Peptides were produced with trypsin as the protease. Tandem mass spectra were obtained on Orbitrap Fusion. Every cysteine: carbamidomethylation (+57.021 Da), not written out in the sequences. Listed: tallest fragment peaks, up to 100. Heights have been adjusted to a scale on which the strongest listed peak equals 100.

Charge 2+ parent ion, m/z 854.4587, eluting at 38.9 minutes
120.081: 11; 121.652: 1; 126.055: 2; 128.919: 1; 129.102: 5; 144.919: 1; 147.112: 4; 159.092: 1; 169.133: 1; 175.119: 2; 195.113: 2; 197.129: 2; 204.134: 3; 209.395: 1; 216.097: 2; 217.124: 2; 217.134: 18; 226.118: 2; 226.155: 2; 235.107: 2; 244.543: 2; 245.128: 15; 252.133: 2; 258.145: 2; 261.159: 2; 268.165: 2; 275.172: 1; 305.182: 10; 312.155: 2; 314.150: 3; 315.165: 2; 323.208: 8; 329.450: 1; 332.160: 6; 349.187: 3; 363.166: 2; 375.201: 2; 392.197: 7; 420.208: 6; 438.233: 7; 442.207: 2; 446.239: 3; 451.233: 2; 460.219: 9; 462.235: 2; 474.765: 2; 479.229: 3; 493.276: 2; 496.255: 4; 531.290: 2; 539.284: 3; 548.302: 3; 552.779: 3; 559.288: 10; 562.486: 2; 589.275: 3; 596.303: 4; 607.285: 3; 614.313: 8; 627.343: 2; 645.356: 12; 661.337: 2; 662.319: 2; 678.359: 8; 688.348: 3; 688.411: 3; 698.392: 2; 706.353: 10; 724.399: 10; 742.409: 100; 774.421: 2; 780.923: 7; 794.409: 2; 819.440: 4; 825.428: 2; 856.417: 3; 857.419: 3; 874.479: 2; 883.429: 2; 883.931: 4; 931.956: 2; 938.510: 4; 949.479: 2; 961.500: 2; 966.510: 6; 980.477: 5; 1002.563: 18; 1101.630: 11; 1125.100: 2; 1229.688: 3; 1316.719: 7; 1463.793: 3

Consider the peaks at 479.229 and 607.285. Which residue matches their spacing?
The observed gap, 128.056, agrees with the residue mass of glutamine (Q), 128.059.

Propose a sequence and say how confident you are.
FPFSQVFLPPKDTGK - 99%

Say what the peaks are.
120.08 is immonium F; 129.10 is y1-H2O; 147.11 is y1; 195.11 is int. PP; 204.13 is y2; 216.10 is int. SQ; 217.13 is a2; 226.16 is int. PK; 235.11 is int. FS; 245.13 is b2; 261.16 is int. FL; 305.18 is y3; 314.15 is int. PFS-H2O; 315.17 is int. SQV; 323.21 is int. PPK; 332.16 is int. PFS; 363.17 is int. FSQ; 375.20 is int. QVF; 392.20 is b3; 420.21 is y4; 438.23 is int. PPKD; 451.23 is a4; 460.22 is int. PFSQ; 462.24 is int. FSQV; 479.23 is b4; 493.28 is y9-NH3 2+; 539.28 is int. PPKDT; 548.30 is y5; 559.29 is int. PFSQV; 589.28 is b5-H2O; 596.30 is int. PPKDTG; 607.29 is b5; 627.34 is y6-H2O; 645.36 is y6; 678.36 is a6; 688.35 is b6-H2O; 706.35 is b6; 724.40 is y7-H2O; 742.41 is y7; 780.92 is y14 2+; 938.51 is a8; 949.48 is b8-NH3; 966.51 is b8; 1002.56 is y9; 1101.63 is y10; 1229.69 is y11; 1316.72 is y12; 1463.79 is y13

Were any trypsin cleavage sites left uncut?
Missed after K11; count 1.

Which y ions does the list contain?
y1, y2, y3, y4, y5, y6, y7, y9, y10, y11, y12, y13 and y14.

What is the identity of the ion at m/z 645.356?
For m/z 645.356, the assignment is y6: the last 6 residues (PKDTGK), charge 1+.